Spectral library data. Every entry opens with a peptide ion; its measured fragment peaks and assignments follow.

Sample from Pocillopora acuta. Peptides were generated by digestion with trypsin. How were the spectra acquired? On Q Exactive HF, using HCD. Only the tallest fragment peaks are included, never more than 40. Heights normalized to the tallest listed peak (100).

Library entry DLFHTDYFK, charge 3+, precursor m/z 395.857
[
84.045 <9>
84.081 <16> [K-17 immonium]
86.097 <100> [L/I immonium]
88.040 <9> [a1]
104.053 <13>
110.072 <15> [H immonium]
120.081 <58> [F immonium]
129.102 <22> [y1-18]
130.086 <11> [y1-17]
136.076 <14> [Y immonium]
141.102 <9>
147.113 <20> [y1]
175.119 <22>
183.149 <15>
201.123 <86> [a2]
229.119 <10> [b2]
233.165 <23> [int(LF-28)]
261.160 <10> [int(LF)]
269.160 <9>
285.134 <15> [int(FH)]
288.203 <14>
294.181 <8> [y2]
296.135 <9>
401.286 <13>
405.692 <14> [y6^2+]
416.262 <9>
435.272 <19>
440.261 <13>
450.273 <9>
479.226 <7> [y7^2+]
529.348 <18>
530.335 <17>
563.356 <27>
566.312 <10>
579.325 <23>
617.341 <12>
673.317 <12> [y5]
676.415 <7>
677.402 <14>
692.409 <13>
]
Confidence in the match: 0.99

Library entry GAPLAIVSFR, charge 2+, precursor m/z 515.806
[
72.082 <13> [V immonium]
74.061 <5>
84.081 <8>
86.097 <69> [L/I immonium]
101.071 <10> [a2]
104.053 <4>
110.072 <9>
120.081 <15> [F immonium]
129.066 <6> [b2]
129.102 <13>
136.076 <32>
147.112 <5>
159.092 <11>
175.119 <17> [y1]
183.149 <60> [int(PL-28)]
201.123 <5>
211.144 <32> [int(PL)]
226.118 <14> [b3]
233.166 <5>
251.150 <4>
282.181 <25> [int(APL)]
288.203 <4>
304.119 <6>
324.147 <5>
339.202 <5> [b4]
382.245 <5> [a5]
395.263 <5> [int(PLAI)]
398.219 <10>
405.209 <7>
409.220 <13> [y3]
410.236 <6> [b5]
417.246 <4>
451.777 <19> [y8^2+]
508.288 <32> [y4]
518.294 <11>
532.287 <10>
621.372 <41> [y5]
692.409 <100> [y6]
805.492 <35> [y7]
902.550 <10> [y8]
]
Confidence in the match: 0.99